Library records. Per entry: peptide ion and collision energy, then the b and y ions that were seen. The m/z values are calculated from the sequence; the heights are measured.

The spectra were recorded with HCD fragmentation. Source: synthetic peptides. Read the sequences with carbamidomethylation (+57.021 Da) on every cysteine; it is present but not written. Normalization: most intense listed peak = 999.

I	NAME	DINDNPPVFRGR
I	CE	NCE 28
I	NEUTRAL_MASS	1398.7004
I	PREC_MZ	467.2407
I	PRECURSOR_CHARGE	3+
m/e,Intensity,assignment
828.484,8,y7
731.431,13,y6
642.844,3,y11^2
613.302,1,b11^2
586.302,999,y10^2
572.231,2,b5
529.281,157,y9^2
471.767,322,y8^2
458.188,8,b4
414.746,287,y7^2
388.242,1,y3
366.219,31,y6^2
343.161,11,b3
317.693,2,y5^2
268.159,4,y4^2
232.140,5,y2
229.118,69,b2
175.119,7,y1

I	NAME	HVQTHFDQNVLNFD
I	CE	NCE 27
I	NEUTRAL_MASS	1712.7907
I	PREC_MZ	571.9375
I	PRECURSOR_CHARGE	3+
m/e,Intensity,assignment
1206.565,11,b10
1107.497,23,b9
993.454,14,b8
865.395,26,b7
790.884,11,b13^2
750.368,26,b6
717.350,218,b12^2
660.328,187,b11^2
603.786,819,b10^2
603.300,29,b5
554.252,999,b9^2
508.240,15,y4
497.230,119,b8^2
466.241,5,b4
433.201,25,b7^2
395.156,29,y3
375.688,9,b6^2
365.193,7,b3
302.154,15,b5^2
281.113,251,y2
237.135,59,b2
134.045,39,y1

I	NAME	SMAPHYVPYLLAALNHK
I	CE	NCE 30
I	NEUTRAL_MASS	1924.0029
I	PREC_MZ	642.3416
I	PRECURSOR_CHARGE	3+
m/e,Intensity,assignment
1401.789,11,y12
1272.645,10,b11
1238.726,16,y11
1159.560,387,b10
1139.657,86,y10
1046.476,636,b9
1042.604,49,y9
883.413,45,b8
879.541,185,y8
818.454,59,y14^2
786.360,705,b7
769.928,36,y13^2
766.457,633,y7
687.292,190,b6
672.344,11,b12^2
653.373,999,y6
636.826,55,b11^2
582.336,578,y5
580.284,120,b10^2
570.332,74,y10^2
524.229,80,b5
523.742,77,b9^2
511.299,198,y4
442.210,203,b8^2
440.274,67,y8^2
398.215,125,y3
393.684,63,b7^2
383.732,141,y7^2
344.150,8,b6^2
327.190,103,y6^2
291.672,45,y5^2
290.117,50,b3
284.172,176,y2
219.080,149,b2
147.113,39,y1